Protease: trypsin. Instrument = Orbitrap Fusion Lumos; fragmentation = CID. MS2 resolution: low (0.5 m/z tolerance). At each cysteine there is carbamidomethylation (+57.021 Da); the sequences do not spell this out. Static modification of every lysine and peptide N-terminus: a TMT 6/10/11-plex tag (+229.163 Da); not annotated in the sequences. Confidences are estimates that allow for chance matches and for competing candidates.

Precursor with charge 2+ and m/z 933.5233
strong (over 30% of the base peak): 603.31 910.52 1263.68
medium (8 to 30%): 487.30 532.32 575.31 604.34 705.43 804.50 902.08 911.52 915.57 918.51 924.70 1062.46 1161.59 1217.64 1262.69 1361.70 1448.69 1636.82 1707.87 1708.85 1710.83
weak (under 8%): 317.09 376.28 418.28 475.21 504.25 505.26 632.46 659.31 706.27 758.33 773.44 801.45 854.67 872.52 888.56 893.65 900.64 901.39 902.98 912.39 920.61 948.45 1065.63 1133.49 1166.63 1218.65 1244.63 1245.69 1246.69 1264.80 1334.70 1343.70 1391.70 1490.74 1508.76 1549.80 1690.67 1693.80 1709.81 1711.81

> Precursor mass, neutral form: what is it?
The neutral mass is 1865.032 Da, from (m/z − 1.00728) × 2.

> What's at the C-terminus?
K (lysine).

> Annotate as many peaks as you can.
376.28: y1 +K | 505.26: y2 +T[+27.9949] | 604.34: y3 +V | 705.43: y4 +T | 804.50: y5 +V | 918.51: y6 +N | 1065.63: y7 +F | 1166.63: y8 +T | 1263.68: y9 +P | 632.46: y9++ | 1334.70: y10 +A | 1391.70: y11 +G | 1448.69: y12 +G | 1549.80: y13 +T | 317.09: b1 +S | 418.28: b2 +T | 475.21: b3 +G | 532.32: b4 +G | 603.31: b5 +A | 801.45: b7 +PT | 948.45: b8 +F | 1062.46: b9 +N | 1161.59: b10 +V | 1262.69: b11 +T | 1361.70: b12 +V | 1490.74: b13 +T[+27.9949] | 487.30: y2-H2O | 900.64: y6-H2O | 1244.63: b11-H2O | 1343.70: b12-H2O | 504.25: a4 | 575.31: a5 | 773.44: a7 | 924.70: precursor-H2O++ | 706.27: y4 M+1 | 1264.80: y9 M+1

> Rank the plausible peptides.
STGGAPTFNVTVT[+27.9949]K [strong]